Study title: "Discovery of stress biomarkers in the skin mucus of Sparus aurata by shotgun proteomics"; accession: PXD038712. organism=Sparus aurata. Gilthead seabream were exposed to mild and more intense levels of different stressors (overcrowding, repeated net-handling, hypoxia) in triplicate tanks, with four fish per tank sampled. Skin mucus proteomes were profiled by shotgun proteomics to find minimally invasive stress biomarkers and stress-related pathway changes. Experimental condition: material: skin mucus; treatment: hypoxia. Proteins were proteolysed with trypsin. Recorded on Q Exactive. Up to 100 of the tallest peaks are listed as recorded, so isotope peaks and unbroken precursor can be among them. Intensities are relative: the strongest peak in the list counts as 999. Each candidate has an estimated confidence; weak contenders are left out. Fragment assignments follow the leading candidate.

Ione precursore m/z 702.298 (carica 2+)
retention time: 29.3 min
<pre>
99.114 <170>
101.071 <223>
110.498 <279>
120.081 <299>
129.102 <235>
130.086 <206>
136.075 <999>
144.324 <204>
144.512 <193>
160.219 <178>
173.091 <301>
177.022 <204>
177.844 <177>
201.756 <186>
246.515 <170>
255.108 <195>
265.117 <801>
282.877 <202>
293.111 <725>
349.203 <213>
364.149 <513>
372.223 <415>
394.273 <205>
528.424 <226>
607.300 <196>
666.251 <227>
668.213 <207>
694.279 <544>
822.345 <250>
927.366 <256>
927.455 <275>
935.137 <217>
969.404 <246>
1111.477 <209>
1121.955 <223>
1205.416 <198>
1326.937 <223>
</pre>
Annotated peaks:
694.279: y(7)
969.404: y(9) +FQ
1111.477: y(11) +AA
293.111: b(2) +YE
364.149: b(3) +A
129.102: y(1)-H2O
130.086: y(1)-NH3
265.117: a(2)
101.071: Q immonium
120.081: F immonium
136.075: Y immonium
Putative peptide: YEAAFQGSC[+57.0215]EGGK (0.90)
PTMs: carbamidomethylation on C9; Elemental formula: C59H86N16O22S; Calculated monoisotopic mass: 1402.5823 Da; Matched intensity: 46%; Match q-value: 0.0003; Protein's organism: Sparus aurata; Neutral mass: 1402.581 Da